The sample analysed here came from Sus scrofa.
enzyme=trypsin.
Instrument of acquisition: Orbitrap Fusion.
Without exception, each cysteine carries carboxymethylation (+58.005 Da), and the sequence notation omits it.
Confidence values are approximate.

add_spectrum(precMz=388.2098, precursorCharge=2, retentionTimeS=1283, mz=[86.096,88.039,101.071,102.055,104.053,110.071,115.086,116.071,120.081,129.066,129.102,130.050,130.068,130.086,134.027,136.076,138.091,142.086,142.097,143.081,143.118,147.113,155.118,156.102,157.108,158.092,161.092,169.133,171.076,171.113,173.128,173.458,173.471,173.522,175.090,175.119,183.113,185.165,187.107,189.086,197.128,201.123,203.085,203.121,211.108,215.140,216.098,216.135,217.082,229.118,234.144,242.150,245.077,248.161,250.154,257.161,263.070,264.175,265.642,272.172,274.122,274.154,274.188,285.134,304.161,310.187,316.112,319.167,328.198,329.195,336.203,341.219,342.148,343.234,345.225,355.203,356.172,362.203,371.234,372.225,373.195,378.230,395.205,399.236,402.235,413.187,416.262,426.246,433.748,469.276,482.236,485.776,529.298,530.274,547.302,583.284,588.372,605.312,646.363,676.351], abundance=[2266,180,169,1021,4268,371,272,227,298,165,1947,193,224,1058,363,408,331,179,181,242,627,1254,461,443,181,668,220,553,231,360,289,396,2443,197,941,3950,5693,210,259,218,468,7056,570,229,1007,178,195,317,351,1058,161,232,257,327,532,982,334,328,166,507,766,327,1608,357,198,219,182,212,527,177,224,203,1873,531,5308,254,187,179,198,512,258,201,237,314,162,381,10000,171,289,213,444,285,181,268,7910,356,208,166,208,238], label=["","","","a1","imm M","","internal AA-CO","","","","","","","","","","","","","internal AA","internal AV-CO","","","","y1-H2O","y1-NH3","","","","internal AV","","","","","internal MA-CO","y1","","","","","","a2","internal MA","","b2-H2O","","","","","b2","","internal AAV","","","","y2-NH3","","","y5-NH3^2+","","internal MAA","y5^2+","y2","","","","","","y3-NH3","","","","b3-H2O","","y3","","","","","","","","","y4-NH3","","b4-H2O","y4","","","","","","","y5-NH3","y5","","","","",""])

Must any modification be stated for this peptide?
Modifications to report: none.

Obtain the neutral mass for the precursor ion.
774.405 Da, which is the difference m/z − 1.00728 multiplied by 2.

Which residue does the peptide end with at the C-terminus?
R, that is, arginine.

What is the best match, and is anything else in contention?
EVMAAVR 0.99

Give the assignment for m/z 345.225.
At m/z 345.225 the ion is y3, which denotes the last 3 residues (AVR), charge 1+.

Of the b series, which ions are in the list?
b2.

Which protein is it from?
Collagen alpha-3(VI) chain (COL6A3, A0A8D0XST9), residues 506 to 512 (other genes whose proteins hold it: 97).